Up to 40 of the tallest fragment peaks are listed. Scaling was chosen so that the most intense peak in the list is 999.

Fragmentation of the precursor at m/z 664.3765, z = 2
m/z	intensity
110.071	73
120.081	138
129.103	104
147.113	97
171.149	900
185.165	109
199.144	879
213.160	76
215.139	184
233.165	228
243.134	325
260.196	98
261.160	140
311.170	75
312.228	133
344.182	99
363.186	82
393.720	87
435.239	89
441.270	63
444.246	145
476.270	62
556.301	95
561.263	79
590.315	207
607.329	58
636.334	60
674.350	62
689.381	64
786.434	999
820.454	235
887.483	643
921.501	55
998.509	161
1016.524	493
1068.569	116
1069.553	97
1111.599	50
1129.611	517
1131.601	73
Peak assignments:
147.113 y1
363.186 y3
476.270 y4
590.315 y5
689.381 y6
786.434 y7
393.720 y7++
887.483 y8
444.246 y8++
1016.524 y9
1129.611 y10
199.144 b2
312.228 b3
441.270 b4
129.103 y1-H2O
435.239 y8-H2O++
998.509 y9-H2O
1111.599 y10-H2O
556.301 y10-H2O++
171.149 a2
185.165 VI-CO internal
213.160 VI internal
215.139 IE-CO internal
243.134 IE internal
311.170 PVN internal
344.182 IET internal
Best candidate: VVIETPVNLSEK (99%)
Modified residues: none | Molecular formula: C59H102N14O20 | Calculated mass: 1326.7395 Da | Precursor mass error: -0.8 ppm | Intensity explained: 82% | Cleavages seen: 9 of 11 | Order not shown by the fragments: S10-E11

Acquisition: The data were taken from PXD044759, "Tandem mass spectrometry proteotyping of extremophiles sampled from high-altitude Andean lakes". Conditions of this sample: organism: unclassified Chromatiaceae bacterium; strain: isolate SS13; material: cells. The protease here was trypsin. What were the spectra measured on? Q Exactive HF.